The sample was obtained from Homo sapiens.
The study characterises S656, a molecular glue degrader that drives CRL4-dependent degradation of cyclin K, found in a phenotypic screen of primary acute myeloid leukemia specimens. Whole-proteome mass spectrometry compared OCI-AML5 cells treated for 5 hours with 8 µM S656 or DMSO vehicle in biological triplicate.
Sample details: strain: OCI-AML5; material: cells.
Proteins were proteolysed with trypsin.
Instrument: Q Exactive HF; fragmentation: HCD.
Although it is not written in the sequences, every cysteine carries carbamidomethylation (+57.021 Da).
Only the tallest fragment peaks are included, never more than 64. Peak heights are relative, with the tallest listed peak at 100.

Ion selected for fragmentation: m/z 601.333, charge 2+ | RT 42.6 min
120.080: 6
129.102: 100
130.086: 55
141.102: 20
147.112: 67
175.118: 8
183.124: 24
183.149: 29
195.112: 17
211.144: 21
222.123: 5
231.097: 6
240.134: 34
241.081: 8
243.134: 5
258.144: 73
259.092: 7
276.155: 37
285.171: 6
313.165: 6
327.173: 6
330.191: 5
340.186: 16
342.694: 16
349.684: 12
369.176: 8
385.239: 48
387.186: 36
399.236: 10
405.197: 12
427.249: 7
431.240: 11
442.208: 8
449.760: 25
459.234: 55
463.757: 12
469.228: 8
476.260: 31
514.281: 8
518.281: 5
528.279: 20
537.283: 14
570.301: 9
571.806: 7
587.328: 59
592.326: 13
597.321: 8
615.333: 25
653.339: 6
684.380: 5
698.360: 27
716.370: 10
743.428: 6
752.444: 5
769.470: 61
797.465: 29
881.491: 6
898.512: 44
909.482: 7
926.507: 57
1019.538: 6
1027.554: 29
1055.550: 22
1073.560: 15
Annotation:
y1 +K	147.112
y2 +E	276.155
y3 +E	405.197
y4 +L	518.281
y5 +P	615.333
y6 +K	743.428
y8 +FE	1019.538
b1 +(+26.02)-R	183.124
b2 +F	330.191
b3 +E	459.234
b4 +K	587.328
b5 +P	684.380
b5++	342.694
b6 +L	797.465
b6++	399.236
b7 +E	926.507
b7++	463.757
b8 +E	1055.550
b8++	528.279
y1-H2O	129.102
y1-NH3	130.086
y2-H2O	258.144
y3-H2O	387.186
y5-H2O	597.321
b2-NH3	313.165
b3-NH3	442.208
b4-NH3	570.301
b7-NH3	909.482
a3	431.240
a6	769.470
a7	898.512
a8	1027.554
precursor-H2O++	592.326
internal PL-CO	183.149
internal PL	211.144
internal EE-CO	231.097
internal EE-H2O	241.081
internal LE	243.134
internal EE	259.092
internal PLE	340.186
internal PLEE	469.228
immonium F	120.080
Best match: (+26.02)-RFEKPLEEK (highly likely)
Modifications: an acetaldehyde adduct on the N-terminus
Bond coverage: 8 of 8
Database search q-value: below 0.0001
Source protein: SERPINE1 mRNA-binding protein 1 (SERBP1, Q8NC51)
Organism: Homo sapiens
Order not fixed by the main ion series: none